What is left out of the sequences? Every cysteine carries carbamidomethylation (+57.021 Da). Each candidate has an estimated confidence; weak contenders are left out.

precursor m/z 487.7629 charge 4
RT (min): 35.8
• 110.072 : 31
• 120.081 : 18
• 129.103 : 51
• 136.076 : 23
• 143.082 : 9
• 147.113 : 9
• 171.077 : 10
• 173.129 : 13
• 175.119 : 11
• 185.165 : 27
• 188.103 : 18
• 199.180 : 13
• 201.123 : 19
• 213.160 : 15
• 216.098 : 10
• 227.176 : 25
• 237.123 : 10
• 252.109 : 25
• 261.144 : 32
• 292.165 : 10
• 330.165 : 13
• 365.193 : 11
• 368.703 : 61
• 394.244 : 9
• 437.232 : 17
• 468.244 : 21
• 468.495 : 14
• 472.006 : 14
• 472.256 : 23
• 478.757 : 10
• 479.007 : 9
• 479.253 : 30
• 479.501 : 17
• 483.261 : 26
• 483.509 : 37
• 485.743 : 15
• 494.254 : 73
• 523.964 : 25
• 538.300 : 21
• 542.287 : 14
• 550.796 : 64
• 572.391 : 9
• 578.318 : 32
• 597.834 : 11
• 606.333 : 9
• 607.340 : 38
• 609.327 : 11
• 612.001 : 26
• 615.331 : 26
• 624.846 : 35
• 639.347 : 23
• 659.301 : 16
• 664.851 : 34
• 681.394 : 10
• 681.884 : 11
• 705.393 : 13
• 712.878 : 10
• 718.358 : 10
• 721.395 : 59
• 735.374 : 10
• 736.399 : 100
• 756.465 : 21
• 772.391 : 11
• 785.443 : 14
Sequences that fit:
1) NTYKLDLINHPTSYIR, confident, 99%
Modifications: none; Elemental formula: C88H138N24O26; Calculated mass: 1947.0214 Da; Mass error: +0.6 ppm; Cleavages seen: 13 of 15; Measured neutral mass: 1947.022 Da; Order not fixed by the main ion series: S13-I15
Fragment assignments: {"110.07": "imm. H", "136.08": "imm. Y", "175.12": "y1", "188.10": "a2", "199.18": "int(LI-CO)", "216.10": "b2", "227.18": "int(LI)", "252.11": "int(NH)", "292.17": "int(YK)", "365.19": "int(INH)", "368.70": "y6(2+)", "437.23": "y7(2+)", "483.26": "precursor-H2O(4+)", "483.51": "precursor-NH3(4+)", "485.74": "y8-NH3(2+)", "494.25": "y8(2+)", "523.96": "y13(3+)", "538.30": "y4", "542.29": "y9-NH3(2+)", "550.80": "y9(2+)", "578.32": "y14(3+)", "607.34": "y10(2+)", "612.00": "y15(3+)", "639.35": "y5", "664.85": "y11(2+)", "712.88": "y12-NH3(2+)", "721.40": "y12(2+)", "735.37": "b6", "736.40": "y6", "785.44": "y13(2+)"}

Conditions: Sample conditions: run type: standard. The spectra were recorded with HCD fragmentation. The peptides are synthetic standards.